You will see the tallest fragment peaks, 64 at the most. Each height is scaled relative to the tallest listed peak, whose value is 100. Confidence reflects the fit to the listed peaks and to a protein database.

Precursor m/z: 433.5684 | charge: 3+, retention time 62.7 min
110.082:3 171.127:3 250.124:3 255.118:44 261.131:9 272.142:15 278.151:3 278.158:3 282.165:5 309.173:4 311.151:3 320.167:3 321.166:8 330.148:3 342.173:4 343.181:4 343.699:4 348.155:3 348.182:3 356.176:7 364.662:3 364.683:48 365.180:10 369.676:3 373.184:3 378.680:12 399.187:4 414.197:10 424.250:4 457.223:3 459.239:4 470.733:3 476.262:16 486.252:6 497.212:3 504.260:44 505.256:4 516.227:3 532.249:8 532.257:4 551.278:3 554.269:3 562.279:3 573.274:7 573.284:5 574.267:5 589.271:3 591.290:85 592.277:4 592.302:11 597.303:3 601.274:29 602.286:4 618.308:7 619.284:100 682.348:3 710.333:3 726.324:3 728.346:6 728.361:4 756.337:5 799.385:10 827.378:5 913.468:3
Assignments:
532.25	b4
619.28	b5
756.34	b6
378.68	b6 2+
827.38	b7
414.20	b7 2+
470.73	b8 2+
601.27	b5-H2O
369.68	b6-H2O 2+
591.29	a5
728.35	a6
799.39	a7
348.16	internal PYS
Shortlist:
1. DRPYSHALVAGI (confidence 90%)
Modified residues: none; Calculated mass: 1297.6779 Da; Error: +4.2 ppm; Intensity explained: 43%; Backbone bonds with an ion: 5 of 11; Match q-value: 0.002; Observed mass: 1297.683 Da

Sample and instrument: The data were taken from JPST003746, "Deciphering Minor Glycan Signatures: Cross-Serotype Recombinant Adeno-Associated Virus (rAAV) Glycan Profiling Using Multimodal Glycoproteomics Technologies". Sample details: organism: adeno-associated virus (recombinant vector); strain: AAV serotype 5; material: purified recombinant AAV vector preparation. Digest: Asp-N. Acquired on timsTOF fleX MALDI-2.